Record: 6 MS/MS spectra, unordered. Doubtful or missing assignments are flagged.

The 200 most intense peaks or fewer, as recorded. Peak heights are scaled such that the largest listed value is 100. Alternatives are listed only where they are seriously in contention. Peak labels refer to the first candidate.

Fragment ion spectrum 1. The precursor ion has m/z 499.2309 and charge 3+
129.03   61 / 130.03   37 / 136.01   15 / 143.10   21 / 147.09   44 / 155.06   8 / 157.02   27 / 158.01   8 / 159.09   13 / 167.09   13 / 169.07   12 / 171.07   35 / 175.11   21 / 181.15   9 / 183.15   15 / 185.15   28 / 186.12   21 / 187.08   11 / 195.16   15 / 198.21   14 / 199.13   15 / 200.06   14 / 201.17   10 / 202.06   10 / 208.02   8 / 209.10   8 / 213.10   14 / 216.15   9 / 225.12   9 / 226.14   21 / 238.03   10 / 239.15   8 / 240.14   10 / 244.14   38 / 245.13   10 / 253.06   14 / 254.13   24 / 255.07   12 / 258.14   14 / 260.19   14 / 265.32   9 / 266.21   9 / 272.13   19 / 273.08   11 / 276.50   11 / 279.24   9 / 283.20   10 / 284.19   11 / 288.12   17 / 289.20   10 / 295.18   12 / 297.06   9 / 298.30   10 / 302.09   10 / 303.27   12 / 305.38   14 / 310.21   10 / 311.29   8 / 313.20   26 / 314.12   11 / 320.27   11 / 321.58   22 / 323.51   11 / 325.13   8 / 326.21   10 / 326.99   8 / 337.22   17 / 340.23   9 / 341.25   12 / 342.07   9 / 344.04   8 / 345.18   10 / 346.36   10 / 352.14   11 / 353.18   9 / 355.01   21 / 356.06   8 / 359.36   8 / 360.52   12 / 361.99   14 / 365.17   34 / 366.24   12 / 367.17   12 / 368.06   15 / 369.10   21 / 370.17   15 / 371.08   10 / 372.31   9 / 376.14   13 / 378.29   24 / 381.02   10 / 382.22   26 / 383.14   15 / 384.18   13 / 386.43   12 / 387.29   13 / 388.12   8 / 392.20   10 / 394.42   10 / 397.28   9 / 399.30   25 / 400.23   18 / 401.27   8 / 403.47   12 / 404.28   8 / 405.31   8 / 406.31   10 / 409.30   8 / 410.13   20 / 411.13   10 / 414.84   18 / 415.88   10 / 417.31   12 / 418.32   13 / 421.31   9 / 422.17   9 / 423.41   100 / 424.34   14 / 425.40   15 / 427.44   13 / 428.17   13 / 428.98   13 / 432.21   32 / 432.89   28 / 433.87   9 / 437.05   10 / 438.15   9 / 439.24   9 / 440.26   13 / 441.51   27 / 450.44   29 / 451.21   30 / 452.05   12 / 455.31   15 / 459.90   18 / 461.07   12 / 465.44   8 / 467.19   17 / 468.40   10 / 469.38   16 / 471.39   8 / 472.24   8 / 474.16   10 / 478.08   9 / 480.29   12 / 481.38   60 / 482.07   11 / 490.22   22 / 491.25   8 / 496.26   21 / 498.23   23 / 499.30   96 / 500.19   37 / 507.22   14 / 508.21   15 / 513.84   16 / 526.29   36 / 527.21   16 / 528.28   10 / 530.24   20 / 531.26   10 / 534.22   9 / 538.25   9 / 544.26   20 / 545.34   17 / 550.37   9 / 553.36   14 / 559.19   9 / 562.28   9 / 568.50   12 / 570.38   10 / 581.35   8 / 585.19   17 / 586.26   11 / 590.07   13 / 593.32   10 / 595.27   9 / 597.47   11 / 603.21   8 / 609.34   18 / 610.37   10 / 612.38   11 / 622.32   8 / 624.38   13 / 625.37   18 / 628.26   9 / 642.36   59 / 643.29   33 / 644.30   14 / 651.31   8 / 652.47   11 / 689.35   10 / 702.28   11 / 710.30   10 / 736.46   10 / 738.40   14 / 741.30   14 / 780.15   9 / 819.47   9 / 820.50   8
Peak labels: 129.03 (y1-H2O), 642.36 (y6), 147.09 (y1), 244.14 (y2), 171.07 (b2), 585.19 (y5), 741.30 (y7), 258.14 (b3)
ID: VASPSQGQVGSSS[Phospho]PK
Conf.: 0.90
Not ruled out: VASPSQGQVGSS[Phospho]SPK (0.05)
Error: -0.5 ppm; Bond coverage: 7 of 14; Residues the ladder does not order: V1-A2, P4-Q8, S11-S13

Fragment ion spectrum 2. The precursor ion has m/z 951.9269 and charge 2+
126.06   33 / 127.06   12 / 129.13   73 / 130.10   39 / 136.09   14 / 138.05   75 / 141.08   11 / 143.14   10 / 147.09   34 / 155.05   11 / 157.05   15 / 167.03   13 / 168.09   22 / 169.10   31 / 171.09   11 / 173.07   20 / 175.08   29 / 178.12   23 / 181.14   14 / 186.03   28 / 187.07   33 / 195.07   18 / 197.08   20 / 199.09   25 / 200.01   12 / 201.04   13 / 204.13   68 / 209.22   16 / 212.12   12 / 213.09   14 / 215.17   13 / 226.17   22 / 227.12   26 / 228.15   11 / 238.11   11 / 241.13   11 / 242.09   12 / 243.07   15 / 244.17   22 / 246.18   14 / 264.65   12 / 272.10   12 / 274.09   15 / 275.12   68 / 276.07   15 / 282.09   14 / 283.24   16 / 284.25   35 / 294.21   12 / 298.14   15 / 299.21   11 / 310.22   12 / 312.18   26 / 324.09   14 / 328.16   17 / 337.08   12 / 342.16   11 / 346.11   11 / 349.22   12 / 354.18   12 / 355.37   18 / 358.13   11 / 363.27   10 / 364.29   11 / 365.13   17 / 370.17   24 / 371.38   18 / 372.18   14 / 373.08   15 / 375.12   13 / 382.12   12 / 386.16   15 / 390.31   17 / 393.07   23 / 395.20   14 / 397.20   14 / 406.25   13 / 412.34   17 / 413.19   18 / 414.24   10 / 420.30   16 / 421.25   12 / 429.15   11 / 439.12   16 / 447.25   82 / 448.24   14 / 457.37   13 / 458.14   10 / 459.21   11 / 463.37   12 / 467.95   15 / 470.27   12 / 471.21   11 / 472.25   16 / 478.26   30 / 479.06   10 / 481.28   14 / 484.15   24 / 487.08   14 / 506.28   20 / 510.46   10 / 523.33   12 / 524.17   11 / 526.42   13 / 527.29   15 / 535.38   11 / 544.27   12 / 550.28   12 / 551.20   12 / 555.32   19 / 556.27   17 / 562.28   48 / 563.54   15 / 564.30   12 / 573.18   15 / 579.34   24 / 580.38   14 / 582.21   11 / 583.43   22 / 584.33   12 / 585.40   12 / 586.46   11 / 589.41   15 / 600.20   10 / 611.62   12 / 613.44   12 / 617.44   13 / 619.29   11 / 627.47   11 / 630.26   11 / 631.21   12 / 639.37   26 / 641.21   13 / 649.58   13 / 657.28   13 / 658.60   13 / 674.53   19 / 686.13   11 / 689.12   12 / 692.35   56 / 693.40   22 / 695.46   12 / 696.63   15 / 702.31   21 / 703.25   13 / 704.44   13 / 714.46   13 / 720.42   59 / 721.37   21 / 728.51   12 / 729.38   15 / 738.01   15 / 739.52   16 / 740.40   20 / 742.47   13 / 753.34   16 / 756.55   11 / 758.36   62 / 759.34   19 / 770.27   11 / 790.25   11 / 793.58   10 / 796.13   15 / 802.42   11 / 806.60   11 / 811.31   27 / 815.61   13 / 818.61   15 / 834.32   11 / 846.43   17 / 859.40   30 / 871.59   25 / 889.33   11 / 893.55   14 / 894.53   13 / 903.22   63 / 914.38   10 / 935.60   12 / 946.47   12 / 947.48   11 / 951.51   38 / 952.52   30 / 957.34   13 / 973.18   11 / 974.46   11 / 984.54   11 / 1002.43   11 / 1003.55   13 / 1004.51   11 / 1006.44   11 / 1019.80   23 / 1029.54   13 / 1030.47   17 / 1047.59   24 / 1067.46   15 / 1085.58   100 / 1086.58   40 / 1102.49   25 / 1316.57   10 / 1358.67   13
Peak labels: 1085.58 (y11), 447.25 (y5), 129.13 (y1-H2O), 275.12 (y3), 204.13 (y2), 903.22 (parent-H3PO4(2+)), 758.36 (y8), 720.42 (b7-H3PO4), 562.28 (y6), 1086.58 (y11 13C), 147.09 (y1), 187.07 (a2), 859.40 (y9), 721.37 (b7-H3PO4 13C), 740.40 (y8-H2O), 197.08 (b2-H2O), 759.34 (y8 13C), 328.16 (b3), 448.24 (y5 13C), 397.20 (b4-H3PO4), 215.17 (b2), 1358.67 (b13-H3PO4), 544.27 (y6-H2O), 310.22 (b3-H2O), 946.47 (b9-H3PO4)
ID: LTLS[Phospho]EGHPETPVDGDAGK
Conf.: 0.85
Not ruled out: LT[Phospho]LSEGHPETPVDGDAGK (0.05); LTLSEGHPET[Phospho]PVDGDAGK (0.05)
Error: -0.8 ppm; Bond coverage: 10 of 17; Residues the ladder does not order: L1-T2, S4-H7, P8-E9, P11-V12, G14-D15

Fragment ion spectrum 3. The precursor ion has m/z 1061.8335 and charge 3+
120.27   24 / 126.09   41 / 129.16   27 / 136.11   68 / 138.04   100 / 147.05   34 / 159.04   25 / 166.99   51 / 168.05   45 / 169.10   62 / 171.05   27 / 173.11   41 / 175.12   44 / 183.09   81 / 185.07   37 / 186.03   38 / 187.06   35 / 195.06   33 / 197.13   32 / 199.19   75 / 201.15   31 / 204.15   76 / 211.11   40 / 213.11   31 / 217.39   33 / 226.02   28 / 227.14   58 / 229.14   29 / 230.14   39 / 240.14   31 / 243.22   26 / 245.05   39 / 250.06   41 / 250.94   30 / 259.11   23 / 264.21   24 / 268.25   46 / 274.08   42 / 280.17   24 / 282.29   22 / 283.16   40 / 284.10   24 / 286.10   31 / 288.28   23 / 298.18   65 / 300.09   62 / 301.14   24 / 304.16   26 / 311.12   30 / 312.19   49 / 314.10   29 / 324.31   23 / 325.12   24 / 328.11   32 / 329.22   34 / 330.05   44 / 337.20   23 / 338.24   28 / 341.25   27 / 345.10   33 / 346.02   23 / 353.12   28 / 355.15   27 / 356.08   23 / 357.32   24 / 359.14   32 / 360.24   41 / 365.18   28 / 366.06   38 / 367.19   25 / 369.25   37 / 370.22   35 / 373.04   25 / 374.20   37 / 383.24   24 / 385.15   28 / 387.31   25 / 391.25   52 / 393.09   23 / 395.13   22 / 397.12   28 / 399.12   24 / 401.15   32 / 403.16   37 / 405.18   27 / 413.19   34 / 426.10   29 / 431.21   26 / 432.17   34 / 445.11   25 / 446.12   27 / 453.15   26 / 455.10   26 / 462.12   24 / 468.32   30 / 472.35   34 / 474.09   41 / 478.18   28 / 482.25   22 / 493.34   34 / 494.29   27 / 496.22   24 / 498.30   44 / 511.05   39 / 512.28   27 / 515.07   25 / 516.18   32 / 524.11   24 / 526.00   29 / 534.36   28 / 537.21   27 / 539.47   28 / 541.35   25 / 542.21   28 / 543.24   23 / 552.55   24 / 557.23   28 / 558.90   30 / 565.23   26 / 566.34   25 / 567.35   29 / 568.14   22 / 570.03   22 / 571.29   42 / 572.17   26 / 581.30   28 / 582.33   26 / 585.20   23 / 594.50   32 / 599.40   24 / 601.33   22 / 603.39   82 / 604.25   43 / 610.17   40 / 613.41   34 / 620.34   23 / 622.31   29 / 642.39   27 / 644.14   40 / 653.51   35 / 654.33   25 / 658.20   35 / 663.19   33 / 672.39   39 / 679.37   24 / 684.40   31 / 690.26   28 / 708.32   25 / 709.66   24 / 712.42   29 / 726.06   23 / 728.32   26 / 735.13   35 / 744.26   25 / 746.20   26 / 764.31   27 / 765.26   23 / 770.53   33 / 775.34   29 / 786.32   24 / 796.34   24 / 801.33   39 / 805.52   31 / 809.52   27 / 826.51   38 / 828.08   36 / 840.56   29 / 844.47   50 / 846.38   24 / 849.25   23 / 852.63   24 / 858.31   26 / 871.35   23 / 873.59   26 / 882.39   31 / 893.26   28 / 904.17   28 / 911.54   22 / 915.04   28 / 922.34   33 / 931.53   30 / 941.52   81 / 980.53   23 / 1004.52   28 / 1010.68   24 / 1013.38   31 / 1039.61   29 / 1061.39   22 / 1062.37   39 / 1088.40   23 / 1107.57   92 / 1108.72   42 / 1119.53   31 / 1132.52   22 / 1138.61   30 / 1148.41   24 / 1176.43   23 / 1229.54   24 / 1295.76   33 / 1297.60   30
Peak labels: no ion series assigned
ID: unassigned

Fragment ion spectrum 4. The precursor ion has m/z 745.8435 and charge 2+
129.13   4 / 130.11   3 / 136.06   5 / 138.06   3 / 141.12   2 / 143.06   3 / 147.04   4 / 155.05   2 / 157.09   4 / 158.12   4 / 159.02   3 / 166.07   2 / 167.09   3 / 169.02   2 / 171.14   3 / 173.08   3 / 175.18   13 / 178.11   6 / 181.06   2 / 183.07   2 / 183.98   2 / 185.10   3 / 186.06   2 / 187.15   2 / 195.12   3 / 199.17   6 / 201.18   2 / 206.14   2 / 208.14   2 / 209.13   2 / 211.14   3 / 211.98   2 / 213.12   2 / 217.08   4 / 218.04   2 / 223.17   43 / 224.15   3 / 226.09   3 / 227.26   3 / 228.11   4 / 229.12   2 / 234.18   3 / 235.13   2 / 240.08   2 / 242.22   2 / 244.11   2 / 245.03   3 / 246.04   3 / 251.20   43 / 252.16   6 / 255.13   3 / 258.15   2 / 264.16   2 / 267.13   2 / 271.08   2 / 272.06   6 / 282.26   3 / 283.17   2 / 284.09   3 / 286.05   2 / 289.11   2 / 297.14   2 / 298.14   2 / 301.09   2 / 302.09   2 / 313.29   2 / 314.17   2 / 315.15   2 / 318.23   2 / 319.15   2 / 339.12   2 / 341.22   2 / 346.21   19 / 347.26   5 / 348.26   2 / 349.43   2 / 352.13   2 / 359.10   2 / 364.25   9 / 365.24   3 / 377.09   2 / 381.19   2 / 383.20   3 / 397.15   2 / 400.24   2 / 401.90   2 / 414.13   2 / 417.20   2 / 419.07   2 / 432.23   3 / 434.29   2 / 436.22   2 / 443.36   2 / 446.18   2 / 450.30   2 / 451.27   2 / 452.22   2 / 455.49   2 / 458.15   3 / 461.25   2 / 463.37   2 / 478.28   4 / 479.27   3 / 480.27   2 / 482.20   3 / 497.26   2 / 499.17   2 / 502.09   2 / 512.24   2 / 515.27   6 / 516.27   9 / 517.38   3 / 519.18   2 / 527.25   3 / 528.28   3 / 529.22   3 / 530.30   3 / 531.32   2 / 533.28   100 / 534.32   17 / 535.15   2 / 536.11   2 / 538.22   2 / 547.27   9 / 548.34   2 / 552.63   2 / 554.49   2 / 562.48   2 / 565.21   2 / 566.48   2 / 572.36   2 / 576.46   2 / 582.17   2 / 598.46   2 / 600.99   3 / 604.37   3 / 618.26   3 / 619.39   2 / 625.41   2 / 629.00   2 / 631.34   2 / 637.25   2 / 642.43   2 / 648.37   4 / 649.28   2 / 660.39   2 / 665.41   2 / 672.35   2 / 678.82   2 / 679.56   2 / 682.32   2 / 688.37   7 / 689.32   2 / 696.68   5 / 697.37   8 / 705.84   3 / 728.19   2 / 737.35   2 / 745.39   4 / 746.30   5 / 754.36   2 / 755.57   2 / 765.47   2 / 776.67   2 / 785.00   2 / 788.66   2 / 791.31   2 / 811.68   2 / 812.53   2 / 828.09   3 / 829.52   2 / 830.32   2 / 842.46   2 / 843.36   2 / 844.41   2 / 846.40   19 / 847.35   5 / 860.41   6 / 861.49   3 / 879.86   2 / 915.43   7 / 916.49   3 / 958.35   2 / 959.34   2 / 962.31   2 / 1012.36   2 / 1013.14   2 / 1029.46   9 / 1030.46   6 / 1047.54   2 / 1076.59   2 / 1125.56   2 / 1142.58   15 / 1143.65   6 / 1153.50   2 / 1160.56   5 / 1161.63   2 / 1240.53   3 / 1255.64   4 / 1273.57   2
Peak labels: 533.28 (y4), 223.17 (a2), 251.20 (b2), 846.40 (y7), 346.21 (b3-H2O), 534.32 (y4 13C), 1142.58 (y10-H3PO4), 175.18 (y1), 516.27 (y4-NH3), 1029.46 (y9-H3PO4), 547.27 (b5-H3PO4), 364.25 (b3), 915.43 (y8-H3PO4), 1143.65 (y10-H3PO4 13C), 860.41 (b8-H3PO4), 1030.46 (y9-H3PO4 13C), 847.35 (y7 13C), 648.37 (y5), 478.28 (b4), 1255.64 (y11-H3PO4), 158.12 (y1-NH3), 157.09 (y1-H2O), 861.49 (b8-H3PO4 13C), 916.49 (y8-H3PO4 13C), 365.24 (b3 13C), 517.38 (y4-NH3 13C), 1240.53 (y10), 450.30 (a4), 649.28 (y5 13C), 631.34 (y5-NH3), 958.35 (b8), 461.25 (b4-NH3), 289.11 (y2), 548.34 (b5-H3PO4 13C), 959.34 (b8 13C)
ID: HLLNS[Phospho]PTDPFNR
Conf.: 0.98
Not ruled out: none
Error: +0.6 ppm; Bond coverage: 8 of 11; Residues the ladder does not order: H1-L2, P6-T7, P9-F10

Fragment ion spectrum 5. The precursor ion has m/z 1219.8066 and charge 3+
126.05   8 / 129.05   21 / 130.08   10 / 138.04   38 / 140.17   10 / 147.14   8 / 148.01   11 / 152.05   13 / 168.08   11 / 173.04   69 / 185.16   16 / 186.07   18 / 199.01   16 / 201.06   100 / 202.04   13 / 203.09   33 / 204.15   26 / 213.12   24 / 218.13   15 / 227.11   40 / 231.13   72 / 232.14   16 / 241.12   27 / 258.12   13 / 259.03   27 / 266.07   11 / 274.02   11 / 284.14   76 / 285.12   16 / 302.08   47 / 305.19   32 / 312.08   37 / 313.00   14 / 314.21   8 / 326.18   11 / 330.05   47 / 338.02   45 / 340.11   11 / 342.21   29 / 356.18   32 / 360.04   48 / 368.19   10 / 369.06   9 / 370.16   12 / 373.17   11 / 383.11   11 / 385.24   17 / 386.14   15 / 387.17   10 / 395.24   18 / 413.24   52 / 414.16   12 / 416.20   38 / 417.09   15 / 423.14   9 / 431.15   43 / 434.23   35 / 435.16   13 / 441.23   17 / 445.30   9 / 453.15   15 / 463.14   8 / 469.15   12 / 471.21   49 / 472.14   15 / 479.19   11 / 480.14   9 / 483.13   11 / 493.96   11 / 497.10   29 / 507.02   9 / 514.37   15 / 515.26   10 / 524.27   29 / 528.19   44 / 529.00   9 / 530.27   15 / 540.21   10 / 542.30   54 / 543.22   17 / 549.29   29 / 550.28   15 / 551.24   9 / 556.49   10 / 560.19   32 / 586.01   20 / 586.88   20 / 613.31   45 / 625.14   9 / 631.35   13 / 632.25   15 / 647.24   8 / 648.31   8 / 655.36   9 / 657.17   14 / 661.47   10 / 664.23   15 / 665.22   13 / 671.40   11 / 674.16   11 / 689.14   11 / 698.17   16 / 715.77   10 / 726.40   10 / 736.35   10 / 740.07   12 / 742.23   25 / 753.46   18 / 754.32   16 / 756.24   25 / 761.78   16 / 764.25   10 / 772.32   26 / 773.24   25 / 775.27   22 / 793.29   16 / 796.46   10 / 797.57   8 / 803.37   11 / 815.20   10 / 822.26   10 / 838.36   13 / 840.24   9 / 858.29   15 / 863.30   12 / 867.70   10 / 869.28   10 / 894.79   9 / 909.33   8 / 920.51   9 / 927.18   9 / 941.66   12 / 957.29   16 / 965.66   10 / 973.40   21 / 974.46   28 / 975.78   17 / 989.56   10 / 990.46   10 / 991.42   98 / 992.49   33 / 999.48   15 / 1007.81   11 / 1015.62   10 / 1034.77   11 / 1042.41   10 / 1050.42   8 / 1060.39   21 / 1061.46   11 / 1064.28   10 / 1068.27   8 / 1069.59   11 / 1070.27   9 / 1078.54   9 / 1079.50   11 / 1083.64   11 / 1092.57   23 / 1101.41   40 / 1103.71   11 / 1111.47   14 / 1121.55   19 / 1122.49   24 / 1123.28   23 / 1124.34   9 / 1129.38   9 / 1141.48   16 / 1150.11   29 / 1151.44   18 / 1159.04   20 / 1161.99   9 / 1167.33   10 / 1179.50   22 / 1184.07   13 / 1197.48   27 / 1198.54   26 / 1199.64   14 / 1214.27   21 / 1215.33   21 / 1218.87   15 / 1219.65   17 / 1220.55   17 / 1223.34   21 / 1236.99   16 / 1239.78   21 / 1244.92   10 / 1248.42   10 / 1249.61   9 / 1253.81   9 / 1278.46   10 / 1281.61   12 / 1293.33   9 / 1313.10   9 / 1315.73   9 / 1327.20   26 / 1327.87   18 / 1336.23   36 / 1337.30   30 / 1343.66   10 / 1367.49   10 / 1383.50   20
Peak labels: 201.06 (b2), 991.42 (y9), 284.14 (b3-H2O), 173.04 (a2), 302.08 (b3), 431.15 (b4), 1336.23 (y26-H3PO4(2+) or y25(2+)), 434.23 (y4), 992.49 (y9 13C), 305.19 (y3), 560.19 (b5), 549.29 (y5), 1150.11 (y22(2+)), 1197.48 (y11-H3PO4), 775.27 (y7-H2O), 1060.39 (y10-H3PO4), 973.40 (y9-H2O), 129.05 (y1-H2O), 1121.55 (y21(2+)), 793.29 (y7), 218.13 (y2), 664.23 (y6), 999.48 (y19(2+)), 435.16 (y4 13C), 1061.46 (y10-H3PO4 13C), 1278.46 (y11-NH3), 147.14 (y1)
ID: AETEEAEEPEEDGEDNASGSASKHS[Phospho]PTEDDESAK
Conf.: 0.55
Not ruled out: AETEEAEEPEEDGEDNASGSAS[Phospho]KHSPTEDDESAK (0.20); AETEEAEEPEEDGEDNASGS[Phospho]ASKHSPTEDDESAK (0.10); AETEEAEEPEEDGEDNAS[Phospho]GSASKHSPTEDDESAK (0.10)

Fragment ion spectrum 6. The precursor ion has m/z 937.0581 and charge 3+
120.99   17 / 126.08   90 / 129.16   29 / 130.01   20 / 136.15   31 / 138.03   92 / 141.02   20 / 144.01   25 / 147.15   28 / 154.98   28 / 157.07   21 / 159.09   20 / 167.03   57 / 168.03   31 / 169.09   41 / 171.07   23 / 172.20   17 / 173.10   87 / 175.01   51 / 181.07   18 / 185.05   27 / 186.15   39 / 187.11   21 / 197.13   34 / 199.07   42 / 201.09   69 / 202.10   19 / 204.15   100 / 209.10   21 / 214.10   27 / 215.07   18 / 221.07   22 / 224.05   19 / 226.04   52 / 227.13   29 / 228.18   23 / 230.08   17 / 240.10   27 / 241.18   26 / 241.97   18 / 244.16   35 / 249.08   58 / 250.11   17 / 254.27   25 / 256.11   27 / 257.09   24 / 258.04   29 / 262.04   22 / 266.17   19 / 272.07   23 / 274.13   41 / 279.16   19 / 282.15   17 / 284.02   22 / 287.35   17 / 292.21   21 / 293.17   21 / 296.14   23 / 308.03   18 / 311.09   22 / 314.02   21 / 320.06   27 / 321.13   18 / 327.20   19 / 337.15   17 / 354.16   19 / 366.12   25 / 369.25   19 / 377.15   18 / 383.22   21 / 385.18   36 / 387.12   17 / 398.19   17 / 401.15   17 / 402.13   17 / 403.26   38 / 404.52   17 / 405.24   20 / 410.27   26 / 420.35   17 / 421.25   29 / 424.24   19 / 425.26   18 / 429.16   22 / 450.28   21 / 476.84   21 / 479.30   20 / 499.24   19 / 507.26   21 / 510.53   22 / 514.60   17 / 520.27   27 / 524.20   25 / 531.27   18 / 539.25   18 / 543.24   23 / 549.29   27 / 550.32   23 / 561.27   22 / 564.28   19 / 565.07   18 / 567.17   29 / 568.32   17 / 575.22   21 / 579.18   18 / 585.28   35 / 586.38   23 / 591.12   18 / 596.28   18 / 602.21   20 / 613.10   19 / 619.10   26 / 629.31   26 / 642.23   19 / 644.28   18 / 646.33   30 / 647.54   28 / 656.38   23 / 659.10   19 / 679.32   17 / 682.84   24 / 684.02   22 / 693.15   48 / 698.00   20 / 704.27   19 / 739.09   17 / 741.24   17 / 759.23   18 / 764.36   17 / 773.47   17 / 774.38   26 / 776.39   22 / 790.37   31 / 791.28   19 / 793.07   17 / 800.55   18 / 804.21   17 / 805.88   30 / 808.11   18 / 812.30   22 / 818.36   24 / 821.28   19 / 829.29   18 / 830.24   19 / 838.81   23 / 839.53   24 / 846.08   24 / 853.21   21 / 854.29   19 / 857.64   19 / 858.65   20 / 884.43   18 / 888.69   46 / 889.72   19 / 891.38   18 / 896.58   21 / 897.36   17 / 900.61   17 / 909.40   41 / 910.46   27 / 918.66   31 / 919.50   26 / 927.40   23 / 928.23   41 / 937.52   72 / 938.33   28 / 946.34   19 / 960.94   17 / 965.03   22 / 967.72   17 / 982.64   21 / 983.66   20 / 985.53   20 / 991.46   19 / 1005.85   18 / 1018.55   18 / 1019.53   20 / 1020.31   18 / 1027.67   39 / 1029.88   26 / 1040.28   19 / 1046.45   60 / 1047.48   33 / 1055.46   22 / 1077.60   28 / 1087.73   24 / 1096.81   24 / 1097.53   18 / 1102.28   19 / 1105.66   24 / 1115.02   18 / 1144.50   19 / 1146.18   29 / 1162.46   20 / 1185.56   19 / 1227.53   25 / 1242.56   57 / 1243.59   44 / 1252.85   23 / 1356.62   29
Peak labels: no ion series assigned
ID: no peptide assigned

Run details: Species sampled: Mus musculus. Spectra were acquired on Orbitrap Fusion Lumos. Fragment tolerance: 0.5 m/z.